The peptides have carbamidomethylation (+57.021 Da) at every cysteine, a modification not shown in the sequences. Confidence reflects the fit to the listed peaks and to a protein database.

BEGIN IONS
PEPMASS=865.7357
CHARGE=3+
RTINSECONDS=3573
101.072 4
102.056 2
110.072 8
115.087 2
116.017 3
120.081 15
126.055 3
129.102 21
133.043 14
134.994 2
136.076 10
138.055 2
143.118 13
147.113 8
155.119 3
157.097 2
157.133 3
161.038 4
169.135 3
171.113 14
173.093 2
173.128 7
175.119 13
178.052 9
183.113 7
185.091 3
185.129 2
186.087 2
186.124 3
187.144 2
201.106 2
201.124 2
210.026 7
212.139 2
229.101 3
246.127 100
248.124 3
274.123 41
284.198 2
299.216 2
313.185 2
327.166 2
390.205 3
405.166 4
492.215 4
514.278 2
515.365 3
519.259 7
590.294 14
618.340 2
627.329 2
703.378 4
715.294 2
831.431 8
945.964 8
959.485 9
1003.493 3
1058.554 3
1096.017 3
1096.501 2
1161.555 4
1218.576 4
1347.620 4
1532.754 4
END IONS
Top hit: CIMGQDGTSLGKECVQQLAENTR [firm, 99%]
Mods: only the fixed ones; Monoisotopic mass: 2594.1887 Da; Error: -1.3 ppm; Share of listed intensity explained: 69%; Protein match: Serine palmitoyltransferase 2 (SPTLC2, O15270); Location: 425-447; Organism: Homo sapiens; Precursor neutral mass: 2594.185 Da; Order taken from the database: C1-I2, G4-Q5, G7-L10, G11-K12, N21-T22
Peak labels:
175.119 → y1+
390.205 → y3+
519.259 → y4+
590.294 → y5+
703.378 → y6+
831.431 → y7+
959.485 → y8+
1058.554 → y9+
1218.576 → y10+
1347.620 → y11+
1532.754 → y13+
945.964 → y17++
1003.493 → y18++
1096.017 → y20++
1161.555 → y21++
274.123 → b2+
405.166 → b3+
133.043 → a1+
246.127 → a2+
143.118 → int. LG-CO
157.133 → int. LA-CO
171.113 → int. LG
173.128 → int. SL-CO
183.113 → int. SL-H2O
185.129 → int. LA
186.087 → int. GQ
186.124 → int. GK
201.124 → int. SL
313.185 → int. QLA
101.072 → Imm-Q
102.056 → Imm-E

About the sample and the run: The origin of the sample is Homo sapiens. Sample details: material: colon tissue; method: LC-MS/MS, Q Exactive HF. Cleavage enzyme: trypsin. Note that fragmentation was by HCD.